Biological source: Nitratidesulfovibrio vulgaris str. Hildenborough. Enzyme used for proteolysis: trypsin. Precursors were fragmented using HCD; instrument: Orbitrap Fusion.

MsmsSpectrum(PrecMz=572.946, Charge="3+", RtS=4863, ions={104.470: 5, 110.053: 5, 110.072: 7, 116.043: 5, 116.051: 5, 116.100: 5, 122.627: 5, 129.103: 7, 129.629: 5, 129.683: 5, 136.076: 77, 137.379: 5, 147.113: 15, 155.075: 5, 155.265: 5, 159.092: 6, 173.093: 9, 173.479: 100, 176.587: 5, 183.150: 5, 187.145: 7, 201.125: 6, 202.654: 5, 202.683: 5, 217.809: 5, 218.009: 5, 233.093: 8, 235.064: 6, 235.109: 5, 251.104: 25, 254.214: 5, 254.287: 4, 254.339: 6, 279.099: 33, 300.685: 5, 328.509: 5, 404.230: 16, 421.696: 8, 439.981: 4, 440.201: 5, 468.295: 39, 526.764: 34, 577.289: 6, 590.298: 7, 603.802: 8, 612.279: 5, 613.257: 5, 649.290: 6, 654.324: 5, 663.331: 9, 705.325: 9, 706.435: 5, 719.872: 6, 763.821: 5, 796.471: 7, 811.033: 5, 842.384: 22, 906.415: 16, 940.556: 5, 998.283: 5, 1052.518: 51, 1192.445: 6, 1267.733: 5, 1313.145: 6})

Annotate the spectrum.
147.113 y1 +K | 404.230 y3 +WA | 590.298 y5 +AD | 705.325 y6 +D | 842.384 y7 +H | 421.696 y7++ | 1052.518 y9 +PL | 526.764 y9++ | 577.289 y10++ +T | 663.331 y12++ +TA | 719.872 y13++ +I | 279.099 b2 +YD | 129.103 y1-H2O | 201.125 y2-NH3 | 603.802 y11-H2O++ | 654.324 y12-H2O++ | 251.104 a2 | 173.093 TA internal | 110.072 imm(H) | 136.076 imm(Y) | 159.092 imm(W)

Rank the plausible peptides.
1. YDITATPLHDADWAK, very high, 99%

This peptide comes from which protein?
Lipoprotein, putative (DVU_1842, Q72AZ8), residues 205 to 219.

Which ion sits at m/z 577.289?
For m/z 577.289, the assignment is y10++: the last 10 residues (TPLHDADWAK), charge 2+.

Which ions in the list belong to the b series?
b2.